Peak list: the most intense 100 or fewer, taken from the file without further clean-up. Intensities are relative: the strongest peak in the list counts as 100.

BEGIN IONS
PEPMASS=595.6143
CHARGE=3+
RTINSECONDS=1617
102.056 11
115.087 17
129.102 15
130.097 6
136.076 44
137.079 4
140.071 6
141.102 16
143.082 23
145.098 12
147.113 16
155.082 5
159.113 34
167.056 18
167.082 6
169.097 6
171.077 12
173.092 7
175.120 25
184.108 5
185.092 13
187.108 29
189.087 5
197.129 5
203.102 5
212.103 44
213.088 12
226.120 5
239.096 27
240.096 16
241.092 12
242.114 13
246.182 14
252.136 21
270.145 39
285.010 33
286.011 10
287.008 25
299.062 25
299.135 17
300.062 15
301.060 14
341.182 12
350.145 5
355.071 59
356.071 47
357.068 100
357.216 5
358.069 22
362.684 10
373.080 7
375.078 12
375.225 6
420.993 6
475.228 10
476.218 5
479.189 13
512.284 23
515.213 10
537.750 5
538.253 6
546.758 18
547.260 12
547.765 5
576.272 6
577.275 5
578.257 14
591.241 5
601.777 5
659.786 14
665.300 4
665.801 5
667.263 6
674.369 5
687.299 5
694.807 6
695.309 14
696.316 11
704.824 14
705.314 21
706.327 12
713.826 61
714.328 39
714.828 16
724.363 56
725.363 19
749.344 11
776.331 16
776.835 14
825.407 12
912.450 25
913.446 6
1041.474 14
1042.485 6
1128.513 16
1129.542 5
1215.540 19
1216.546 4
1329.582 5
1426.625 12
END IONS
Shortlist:
* VSTAPNSSESTPDHEVK (0.99)
Modifications: none; Precursor mass error: -0.8 ppm; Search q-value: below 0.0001; Neutral mass: 1783.821 Da; Order not shown by the fragments: V1-S2, P12-D13
Ions assigned: 147.11 [y1], 246.18 [y2], 375.23 [y3], 512.28 [y4], 724.36 [y6], 362.68 [y6 2+], 825.41 [y7], 912.45 [y8], 1041.47 [y9], 1128.51 [y10], 1215.54 [y11], 1329.58 [y12], 665.30 [y12 2+], 1426.63 [y13], 713.83 [y13 2+], 749.34 [y14 2+], 187.11 [b2], 129.10 [y1-H2O], 357.22 [y3-H2O], 704.82 [y13-H2O 2+], 705.31 [y13-NH3 2+], 169.10 [b2-H2O], 270.15 [b3-H2O], 341.18 [b4-H2O], 159.11 [a2], 299.14 [internal-PNS], 350.15 [internal-PDH], 479.19 [internal-PDHE], 515.21 [internal-PNSSE], 578.26 [internal-PDHEV], 102.06 [imm E], 665.80 [y12 2+ M+1], 714.33 [y13 2+ M+1], 714.83 [y13 2+ M+2], 725.36 [y6 M+1], 913.45 [y8 M+1], 1042.49 [y9 M+1], 1216.55 [y11 M+1]

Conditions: The sample is from Drosophila melanogaster. The proteins had been digested by trypsin. Instrument = Q Exactive; fragmentation = HCD.